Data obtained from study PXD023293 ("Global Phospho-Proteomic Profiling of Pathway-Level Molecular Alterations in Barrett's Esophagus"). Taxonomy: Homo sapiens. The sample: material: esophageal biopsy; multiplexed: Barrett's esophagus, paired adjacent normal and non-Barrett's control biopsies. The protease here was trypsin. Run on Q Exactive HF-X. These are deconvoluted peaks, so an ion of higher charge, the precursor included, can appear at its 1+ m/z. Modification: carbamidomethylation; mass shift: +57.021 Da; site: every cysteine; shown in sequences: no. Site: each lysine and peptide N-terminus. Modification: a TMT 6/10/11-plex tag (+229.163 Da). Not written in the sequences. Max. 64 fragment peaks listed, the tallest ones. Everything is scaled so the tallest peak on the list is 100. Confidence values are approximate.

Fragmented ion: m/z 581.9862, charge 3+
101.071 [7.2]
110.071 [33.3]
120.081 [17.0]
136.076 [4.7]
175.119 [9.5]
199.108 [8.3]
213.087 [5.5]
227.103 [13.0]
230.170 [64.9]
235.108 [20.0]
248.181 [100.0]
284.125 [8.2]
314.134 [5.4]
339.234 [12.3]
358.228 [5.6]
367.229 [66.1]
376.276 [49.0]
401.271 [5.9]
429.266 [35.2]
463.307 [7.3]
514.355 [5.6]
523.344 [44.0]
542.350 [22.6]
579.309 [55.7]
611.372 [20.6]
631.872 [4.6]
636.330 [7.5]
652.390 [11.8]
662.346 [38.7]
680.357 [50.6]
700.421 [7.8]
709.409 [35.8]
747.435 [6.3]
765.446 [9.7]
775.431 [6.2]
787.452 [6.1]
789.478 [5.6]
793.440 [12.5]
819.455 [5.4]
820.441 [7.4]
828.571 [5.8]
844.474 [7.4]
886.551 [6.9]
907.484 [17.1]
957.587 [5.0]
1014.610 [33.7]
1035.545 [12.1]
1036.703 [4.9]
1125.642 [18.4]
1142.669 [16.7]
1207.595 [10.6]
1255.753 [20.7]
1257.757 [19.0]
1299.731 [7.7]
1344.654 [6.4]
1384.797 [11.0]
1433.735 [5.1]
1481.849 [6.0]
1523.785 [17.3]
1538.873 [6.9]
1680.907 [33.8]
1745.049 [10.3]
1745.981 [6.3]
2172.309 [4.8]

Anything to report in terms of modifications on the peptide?
The answer is no.

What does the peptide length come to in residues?
Peptide length = 11 residues.

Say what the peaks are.
101.071 -> immonium Q, 110.071 -> immonium H, 120.081 -> immonium F, 213.087 -> internal-PD, 230.170 -> intact tag, 314.134 -> internal-PDT, 339.234 -> a1, 367.229 -> b1, 376.276 -> y1, 523.344 -> y2, 579.309 -> b3, 652.390 -> y3, 662.346 -> b4-H2O, 680.357 -> b4, 709.409 -> y4, 765.446 -> a5, 775.431 -> b5-H2O, 793.440 -> b5, 819.455 -> y5-H2O, 820.441 -> y5-NH3, 907.484 -> b6, 1035.545 -> b7

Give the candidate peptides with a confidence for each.
HPDTLNQGEFK
Probability: 99%

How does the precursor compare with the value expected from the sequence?
Theoretical m/z = 581.9859, thus error = +0.6 ppm.